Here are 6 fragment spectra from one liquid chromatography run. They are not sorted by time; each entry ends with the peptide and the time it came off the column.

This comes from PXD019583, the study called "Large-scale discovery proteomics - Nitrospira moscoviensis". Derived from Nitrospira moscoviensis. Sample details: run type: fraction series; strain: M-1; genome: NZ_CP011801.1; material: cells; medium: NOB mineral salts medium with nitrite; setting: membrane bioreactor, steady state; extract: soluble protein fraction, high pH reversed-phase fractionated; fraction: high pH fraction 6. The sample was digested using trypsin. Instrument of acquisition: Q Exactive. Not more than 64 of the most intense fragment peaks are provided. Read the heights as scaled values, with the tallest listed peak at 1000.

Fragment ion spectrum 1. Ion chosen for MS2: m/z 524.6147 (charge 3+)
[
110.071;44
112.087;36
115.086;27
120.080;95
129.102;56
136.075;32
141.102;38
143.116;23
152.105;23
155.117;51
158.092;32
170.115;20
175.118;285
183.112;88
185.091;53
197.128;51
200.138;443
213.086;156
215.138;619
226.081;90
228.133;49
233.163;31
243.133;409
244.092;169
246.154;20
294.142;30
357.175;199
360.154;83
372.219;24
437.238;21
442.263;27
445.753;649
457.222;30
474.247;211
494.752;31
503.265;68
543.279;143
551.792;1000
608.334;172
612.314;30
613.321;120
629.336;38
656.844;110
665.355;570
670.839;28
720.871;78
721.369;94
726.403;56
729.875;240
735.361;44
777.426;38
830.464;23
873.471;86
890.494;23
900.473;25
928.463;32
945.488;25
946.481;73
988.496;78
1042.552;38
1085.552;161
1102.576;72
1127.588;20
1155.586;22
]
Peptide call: LENIPDFIRPMAR (near certain, 99%)
Peak identities: 112.087: Imm-R-NH3, 120.080: Imm-F, 158.092: y1-NH3, 175.118: y1, 185.091: int PD-CO, 200.138: int NI-CO, 213.086: int PD, 215.138: a2, 226.081: int EN-H2O, 228.133: int NI, 243.133: b2, 244.092: int EN, 246.154: y2, 357.175: b3, 360.154: int PDF, 372.219: y6(2+), 437.238: y7-NH3(2+), 445.753: y7(2+), 457.222: y4-NH3, 474.247: y4, 494.752: y8-NH3(2+), 503.265: y8(2+), 543.279: y9-NH3(2+), 551.792: y9(2+), 608.334: y10(2+), 613.321: y5-NH3, 629.336: int PDFIR, 656.844: y11-NH3(2+), 665.355: y11(2+), 720.871: y12-H2O(2+), 721.369: y12-NH3(2+), 726.403: y6-NH3, 729.875: y12(2+), 873.471: y7-NH3, 890.494: y7, 988.496: y8-NH3, 1085.552: y9-NH3, 1102.576: y9
Eluted at 68.1 min

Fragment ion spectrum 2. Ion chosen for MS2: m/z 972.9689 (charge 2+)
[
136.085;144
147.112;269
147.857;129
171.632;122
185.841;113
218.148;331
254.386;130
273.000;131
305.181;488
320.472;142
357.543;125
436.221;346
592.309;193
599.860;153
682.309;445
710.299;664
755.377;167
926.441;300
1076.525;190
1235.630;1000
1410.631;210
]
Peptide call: AMGGQQHPVLGNYGVMSAK (near certain, 99%)
Peak identities: 147.112: y1, 218.148: y2, 305.181: y3, 436.221: y4, 592.309: y6, 682.309: a7, 710.299: b7, 755.377: y7, 926.441: y9, 1076.525: b11, 1235.630: y12
Eluted at 46.4 min

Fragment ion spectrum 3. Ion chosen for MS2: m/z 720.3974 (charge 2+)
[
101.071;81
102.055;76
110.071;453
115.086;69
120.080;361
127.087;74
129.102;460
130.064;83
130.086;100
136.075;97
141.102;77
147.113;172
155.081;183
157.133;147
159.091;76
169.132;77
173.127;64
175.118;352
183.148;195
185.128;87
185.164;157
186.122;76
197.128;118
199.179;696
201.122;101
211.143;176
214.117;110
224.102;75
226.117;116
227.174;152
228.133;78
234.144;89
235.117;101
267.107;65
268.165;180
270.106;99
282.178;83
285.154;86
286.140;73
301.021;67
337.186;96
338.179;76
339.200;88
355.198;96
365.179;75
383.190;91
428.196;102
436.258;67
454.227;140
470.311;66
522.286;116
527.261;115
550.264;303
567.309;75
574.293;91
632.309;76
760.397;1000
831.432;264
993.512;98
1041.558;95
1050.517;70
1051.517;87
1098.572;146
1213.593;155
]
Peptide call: ILDGPLAPIGC[Carbamidomethyl]VSK (near certain, 99%)
Peak identities: 129.102: y1-H2O, 130.086: y1-NH3, 147.113: y1, 199.179: a2, 227.174: b2, 234.144: y2, 268.165: int GPL, 270.106: int DGP, 282.178: int PLA, 286.140: int LDG, 339.200: int GPLA, 383.190: int LDGP, 428.196: int PIGC[Carbamidomethyl], 527.261: int PIGC[Carbamidomethyl]V, 550.264: y5, 760.397: y7, 831.432: y8, 1041.558: y10
Eluted at 64.3 min

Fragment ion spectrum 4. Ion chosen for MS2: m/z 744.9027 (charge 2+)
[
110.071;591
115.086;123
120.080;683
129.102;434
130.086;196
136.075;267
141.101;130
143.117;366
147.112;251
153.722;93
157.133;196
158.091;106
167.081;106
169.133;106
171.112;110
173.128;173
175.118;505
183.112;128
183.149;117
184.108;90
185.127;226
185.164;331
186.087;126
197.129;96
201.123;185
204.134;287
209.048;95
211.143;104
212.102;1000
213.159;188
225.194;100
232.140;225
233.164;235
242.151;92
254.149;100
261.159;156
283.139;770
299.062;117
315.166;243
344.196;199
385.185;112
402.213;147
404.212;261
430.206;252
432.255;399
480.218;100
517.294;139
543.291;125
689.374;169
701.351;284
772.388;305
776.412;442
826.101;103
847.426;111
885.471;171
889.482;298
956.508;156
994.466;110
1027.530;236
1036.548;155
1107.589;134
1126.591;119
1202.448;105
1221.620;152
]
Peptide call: AVPNAFISTALAEGK (near certain, 99%)
Peak identities: 120.080: Imm-F, 129.102: y1-H2O, 130.086: y1-NH3, 143.117: a2, 147.112: y1, 171.112: b2, 204.134: y2, 283.139: int PNA, 315.166: y3-H2O, 404.212: y4, 430.206: int PNAF, 517.294: y5, 543.291: int PNAFI, 689.374: y7, 776.412: y8, 889.482: y9, 1036.548: y10, 1107.589: y11, 1221.620: y12
Apparently also in the isolation window: FLTVAALAGPDGTVR (2+), giving 175.118: y1, 261.159: b2, 432.255: y4, 701.351: y7, 772.388: y8, 885.471: y9, 956.508: y10
Eluted at 71.2 min

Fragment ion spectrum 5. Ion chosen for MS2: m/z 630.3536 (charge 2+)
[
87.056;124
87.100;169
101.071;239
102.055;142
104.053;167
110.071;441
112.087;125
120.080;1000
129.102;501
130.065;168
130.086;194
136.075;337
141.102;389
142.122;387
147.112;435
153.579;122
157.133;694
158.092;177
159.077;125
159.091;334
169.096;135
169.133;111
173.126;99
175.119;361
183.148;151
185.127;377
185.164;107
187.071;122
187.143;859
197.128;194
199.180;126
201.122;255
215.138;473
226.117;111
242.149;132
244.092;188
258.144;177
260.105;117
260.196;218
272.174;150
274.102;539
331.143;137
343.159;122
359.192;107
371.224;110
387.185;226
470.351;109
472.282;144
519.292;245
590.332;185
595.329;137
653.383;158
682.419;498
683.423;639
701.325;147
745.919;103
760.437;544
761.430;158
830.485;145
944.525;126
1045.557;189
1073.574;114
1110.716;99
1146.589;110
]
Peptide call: ITGDIGLAMQLK (near certain, 99%)
Peak identities: 101.071: Imm-Q, 104.053: Imm-M, 129.102: y1-H2O, 130.086: y1-NH3, 147.112: y1, 187.143: a2, 197.128: b2-H2O, 215.138: b2, 242.149: int GLA, 260.196: y2, 274.102: int TGD, 331.143: int AMQ, 343.159: int GDIG, 359.192: a4, 371.224: y3-NH3, 387.185: b4, 519.292: y4, 590.332: y5, 760.437: y7, 1045.557: y10
Eluted at 65.8 min

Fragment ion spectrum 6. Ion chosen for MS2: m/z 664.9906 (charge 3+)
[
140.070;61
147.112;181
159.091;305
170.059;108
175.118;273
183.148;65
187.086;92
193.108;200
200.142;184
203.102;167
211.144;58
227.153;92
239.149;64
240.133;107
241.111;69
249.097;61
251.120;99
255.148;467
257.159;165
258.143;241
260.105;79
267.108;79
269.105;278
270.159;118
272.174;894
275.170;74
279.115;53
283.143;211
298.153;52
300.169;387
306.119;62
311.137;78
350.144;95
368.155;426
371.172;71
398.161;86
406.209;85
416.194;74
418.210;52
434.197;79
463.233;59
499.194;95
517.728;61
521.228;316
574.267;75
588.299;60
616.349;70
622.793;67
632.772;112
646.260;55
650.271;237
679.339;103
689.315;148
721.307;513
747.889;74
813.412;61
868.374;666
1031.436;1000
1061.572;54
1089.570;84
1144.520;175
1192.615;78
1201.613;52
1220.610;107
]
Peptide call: TEHMFFAEDRIPIMQK (near certain, 99%)
Peak identities: 147.112: y1, 203.102: a2, 257.159: y2-H2O, 258.143: y2-NH3, 275.170: y2, 350.144: b3-H2O, 368.155: b3, 406.209: y3, 499.194: b4, 616.349: y5, 632.772: b10(2+), 646.260: b5, 689.315: b11(2+), 747.889: y12(2+), 813.412: y13(2+)
Apparently also in the isolation window: WLYFAESGSDR (2+), giving 175.118: y1, 300.169: b2, 434.197: y4, 463.233: b3, 521.228: y5, 650.271: y6, 721.307: y7, 868.374: y8, 1031.436: y9, 1144.520: y10
Eluted at 64.9 min